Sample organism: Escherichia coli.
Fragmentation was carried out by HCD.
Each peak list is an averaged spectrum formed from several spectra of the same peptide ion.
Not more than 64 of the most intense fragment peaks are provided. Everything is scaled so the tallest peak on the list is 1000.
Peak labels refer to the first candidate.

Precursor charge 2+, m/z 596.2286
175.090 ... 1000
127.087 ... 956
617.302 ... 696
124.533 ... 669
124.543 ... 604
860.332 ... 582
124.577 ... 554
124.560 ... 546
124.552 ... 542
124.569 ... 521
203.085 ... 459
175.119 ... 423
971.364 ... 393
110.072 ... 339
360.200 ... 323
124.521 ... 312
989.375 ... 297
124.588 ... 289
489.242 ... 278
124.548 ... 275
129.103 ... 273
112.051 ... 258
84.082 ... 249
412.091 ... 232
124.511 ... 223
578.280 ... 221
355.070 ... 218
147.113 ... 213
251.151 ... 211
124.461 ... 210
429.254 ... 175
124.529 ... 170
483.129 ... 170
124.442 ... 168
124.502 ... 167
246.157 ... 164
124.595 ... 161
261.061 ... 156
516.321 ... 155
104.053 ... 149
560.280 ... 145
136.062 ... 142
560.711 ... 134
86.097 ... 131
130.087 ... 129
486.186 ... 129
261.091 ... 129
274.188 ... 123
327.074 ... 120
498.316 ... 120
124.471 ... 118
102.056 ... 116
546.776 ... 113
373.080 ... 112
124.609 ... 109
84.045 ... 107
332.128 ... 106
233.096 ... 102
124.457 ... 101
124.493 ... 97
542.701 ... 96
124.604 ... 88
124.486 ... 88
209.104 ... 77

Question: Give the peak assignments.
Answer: a2+ at 175.090, y6+ at 617.302, y7+ at 860.332, b2+ at 203.085, y1+ at 175.119, y8-H2O+ at 971.364, y3+ at 360.200, y8+ at 989.375, y4+ at 489.242, y2+ at 246.157, M immonium at 104.053, y5+ at 560.280, y9++ at 560.711, y8-H2O++ at 486.186, E immonium at 102.056, E-H2O immonium at 84.045, b3+ at 332.128

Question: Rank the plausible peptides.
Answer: AMEY(+79.97)GAENAR
Confidence: 99%

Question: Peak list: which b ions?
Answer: b2 and b3.

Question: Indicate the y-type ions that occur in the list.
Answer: y1, y2, y3, y4, y5, y6, y7, y8 and y9.

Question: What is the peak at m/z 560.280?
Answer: The peak at m/z 560.280 is y5+: the last 5 residues (AENAR), charge 1+.

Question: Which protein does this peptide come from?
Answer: Argininosuccinate synthase (argG, P0A6E4), residues 60 to 69.